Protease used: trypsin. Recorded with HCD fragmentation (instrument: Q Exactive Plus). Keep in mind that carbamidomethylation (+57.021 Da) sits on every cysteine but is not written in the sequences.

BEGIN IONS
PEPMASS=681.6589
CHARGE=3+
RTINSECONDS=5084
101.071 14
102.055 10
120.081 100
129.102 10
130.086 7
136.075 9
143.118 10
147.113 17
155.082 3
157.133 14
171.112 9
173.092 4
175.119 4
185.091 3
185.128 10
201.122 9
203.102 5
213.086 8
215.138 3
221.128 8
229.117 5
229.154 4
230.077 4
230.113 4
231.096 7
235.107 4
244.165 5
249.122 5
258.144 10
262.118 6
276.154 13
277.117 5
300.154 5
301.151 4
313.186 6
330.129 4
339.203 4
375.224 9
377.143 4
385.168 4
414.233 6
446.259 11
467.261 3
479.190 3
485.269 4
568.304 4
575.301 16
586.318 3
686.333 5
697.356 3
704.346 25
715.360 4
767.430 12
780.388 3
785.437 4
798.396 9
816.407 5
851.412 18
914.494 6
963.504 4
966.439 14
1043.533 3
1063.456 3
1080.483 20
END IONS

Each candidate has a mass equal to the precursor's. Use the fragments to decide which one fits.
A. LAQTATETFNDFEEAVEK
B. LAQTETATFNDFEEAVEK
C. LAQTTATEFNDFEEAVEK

A
Count the b and y ions that match: 16 for A, 14 for B and 14 for C.

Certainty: very strong, 99%
Peaks accounted for:
m/z 101.071: immonium Q
m/z 102.055: immonium E
m/z 120.081: immonium F
m/z 129.102: y1-18
m/z 130.086: y1-17
m/z 143.118: int AV-28
m/z 147.113: y1
m/z 155.082: int TA-18
m/z 157.133: a2
m/z 171.112: int AV
m/z 173.092: int TA
m/z 185.128: b2
m/z 201.122: int VE-28
m/z 203.102: int TE-28
m/z 213.086: int TE-18
m/z 221.128: int TF-28
m/z 229.117: int VE
m/z 230.077: int ND
m/z 230.113: int QT
m/z 231.096: int TE
m/z 249.122: int TF
m/z 258.144: y2-18
m/z 262.118: int FN
m/z 276.154: y2
m/z 277.117: int FE
m/z 300.154: int EAV
m/z 301.151: int AQT
m/z 313.186: b3
m/z 330.129: int EEA
m/z 375.224: y3
m/z 377.143: int FND
m/z 414.233: b4
m/z 446.259: y4
m/z 467.261: b5-18
m/z 485.269: b5
m/z 568.304: b6-18
m/z 575.301: y5
m/z 586.318: b6
m/z 686.333: y6-18
m/z 697.356: b7-18
m/z 704.346: y6
m/z 715.360: b7
m/z 798.396: b8-18
m/z 816.407: b8
m/z 851.412: y7
m/z 966.439: y8
m/z 1063.456: y9-17
m/z 1080.483: y9